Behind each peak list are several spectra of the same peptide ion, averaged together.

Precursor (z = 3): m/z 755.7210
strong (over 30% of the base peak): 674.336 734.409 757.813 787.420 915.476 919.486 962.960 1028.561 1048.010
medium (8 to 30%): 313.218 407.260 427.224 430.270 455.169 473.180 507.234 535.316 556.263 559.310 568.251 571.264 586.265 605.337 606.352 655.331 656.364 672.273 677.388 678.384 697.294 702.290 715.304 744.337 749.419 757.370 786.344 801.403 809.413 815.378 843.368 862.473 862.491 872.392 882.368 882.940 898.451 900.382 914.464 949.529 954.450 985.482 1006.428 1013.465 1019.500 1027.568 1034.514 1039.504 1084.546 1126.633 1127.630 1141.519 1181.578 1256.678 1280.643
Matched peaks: 407.260 is y3+ +FLK | 535.316 is y4+ +Q | 606.352 is y5+ +A | 677.388 is y6+ +A | 734.409 is y7+ +G | 862.473 is y8+ +Q | 919.486 is y9+ +G | 1034.514 is y10+ +D | 1181.578 is y11+ +F | 1280.643 is y12+ +V | 809.413 is y15++ +SHL | 882.940 is y16++ +F | 962.960 is y17++ +C(cam) | 1019.500 is y18++ +I | 1048.010 is y19++ +G | 872.392 is b8+ | 985.482 is b9+ +L | 1084.546 is b10+ +V | 954.450 is y17-NH3++ | 1039.504 is y19-NH3++
Likeliest peptide: AVGIC(cam)FSHLVFDGQGAAQFLK (confidence 0.99)
Modifications: carbamidomethylation on C5 | Monoisotopic mass: 2264.1412 Da | Intensity explained: 35% | Order not shown by the fragments: A1-V2, S7-H8, F19-K21

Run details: Taxon: Zea mays. Precursors were fragmented using CID.